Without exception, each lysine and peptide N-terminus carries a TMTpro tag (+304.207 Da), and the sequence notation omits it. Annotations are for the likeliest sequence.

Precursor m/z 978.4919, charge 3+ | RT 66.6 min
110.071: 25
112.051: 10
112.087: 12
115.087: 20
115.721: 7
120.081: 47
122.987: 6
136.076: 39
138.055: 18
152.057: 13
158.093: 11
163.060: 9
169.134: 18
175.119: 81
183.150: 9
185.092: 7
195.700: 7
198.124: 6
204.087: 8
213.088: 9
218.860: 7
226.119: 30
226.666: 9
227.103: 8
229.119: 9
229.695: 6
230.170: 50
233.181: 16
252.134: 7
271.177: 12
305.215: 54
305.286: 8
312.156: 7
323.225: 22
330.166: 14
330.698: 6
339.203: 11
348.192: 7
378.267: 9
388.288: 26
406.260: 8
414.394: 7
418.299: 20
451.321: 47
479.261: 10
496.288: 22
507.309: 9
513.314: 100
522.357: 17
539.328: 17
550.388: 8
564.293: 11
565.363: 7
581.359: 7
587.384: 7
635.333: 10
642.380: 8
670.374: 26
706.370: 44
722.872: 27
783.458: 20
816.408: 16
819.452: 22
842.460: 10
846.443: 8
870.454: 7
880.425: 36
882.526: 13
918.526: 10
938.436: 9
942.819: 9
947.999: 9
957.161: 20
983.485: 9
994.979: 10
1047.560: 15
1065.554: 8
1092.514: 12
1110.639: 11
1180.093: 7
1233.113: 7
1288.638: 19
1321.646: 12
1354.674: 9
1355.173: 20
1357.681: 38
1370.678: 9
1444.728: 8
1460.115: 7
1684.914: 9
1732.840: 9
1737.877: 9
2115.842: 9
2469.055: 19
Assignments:
ion	m/z
R-NH3 immonium	112.087
F immonium	120.081
Y immonium	136.076
y1-NH3	158.093
y1	175.119
y2-NH3	271.177
intact tag	305.215
internal PQI	339.203
a1	378.267
b1	406.260
y4-NH3	496.288
b2	507.309
y4	513.314
a3	642.380
b3	670.374
b4	783.458
y7	846.443
b5	882.526
p-CH4SO+++	957.161
y9	1092.514
b7	1110.639
y11-CH4SO	1288.638
y12-CH4SO	1444.728
Putative peptide: TTYLVLDEADRM[Oxidation]LDMGFEPQIR (prob. 0.80); TTYLVLDEADRMLDM[Oxidation]GFEPQIR (prob. 0.05)
The peaks do not settle the modification site.
Precursor neutral mass: 2932.454 Da

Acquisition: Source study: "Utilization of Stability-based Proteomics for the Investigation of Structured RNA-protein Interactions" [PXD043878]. Sample source (organism): Homo sapiens. Recorded for this sample: strain: LNCaP; material: nuclear lysate. The digestion used trypsin. The spectra come from Orbitrap Exploris 480, and fragmentation was by HCD.